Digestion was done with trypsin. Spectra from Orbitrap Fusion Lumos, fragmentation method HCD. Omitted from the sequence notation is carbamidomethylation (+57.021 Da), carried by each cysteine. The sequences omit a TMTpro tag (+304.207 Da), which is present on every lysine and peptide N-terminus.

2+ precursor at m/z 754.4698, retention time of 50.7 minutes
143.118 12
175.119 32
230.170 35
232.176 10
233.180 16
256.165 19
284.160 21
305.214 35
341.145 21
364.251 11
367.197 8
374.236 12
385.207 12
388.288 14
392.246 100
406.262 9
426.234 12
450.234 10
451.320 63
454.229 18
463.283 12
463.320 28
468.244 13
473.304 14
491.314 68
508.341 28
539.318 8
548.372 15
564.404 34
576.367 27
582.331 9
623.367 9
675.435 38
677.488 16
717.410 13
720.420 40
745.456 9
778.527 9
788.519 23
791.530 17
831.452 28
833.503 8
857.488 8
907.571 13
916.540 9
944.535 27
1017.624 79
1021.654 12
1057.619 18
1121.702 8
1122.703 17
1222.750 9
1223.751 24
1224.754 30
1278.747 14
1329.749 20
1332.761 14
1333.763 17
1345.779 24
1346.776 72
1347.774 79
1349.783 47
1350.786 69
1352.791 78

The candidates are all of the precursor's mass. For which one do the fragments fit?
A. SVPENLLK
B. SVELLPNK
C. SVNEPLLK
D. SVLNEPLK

A, that is, SVPENLLK. b and y ions matched: 11 for A, 5 for B, 9 for C and 7 for D.

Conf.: firm, 99%
Peak identities:
m/z 305.214: tag ion
m/z 341.145: internal PEN
m/z 364.251: a1+
m/z 392.246: b1+
m/z 451.320: y1+
m/z 454.229: internal PENL
m/z 463.320: a2+
m/z 473.304: b2-H2O+
m/z 491.314: b2+
m/z 564.404: y2+
m/z 677.488: y3+
m/z 717.410: b4+
m/z 791.530: y4+
m/z 831.452: b5+
m/z 916.540: a6+
m/z 944.535: b6+
m/z 1017.624: y6+
m/z 1057.619: b7+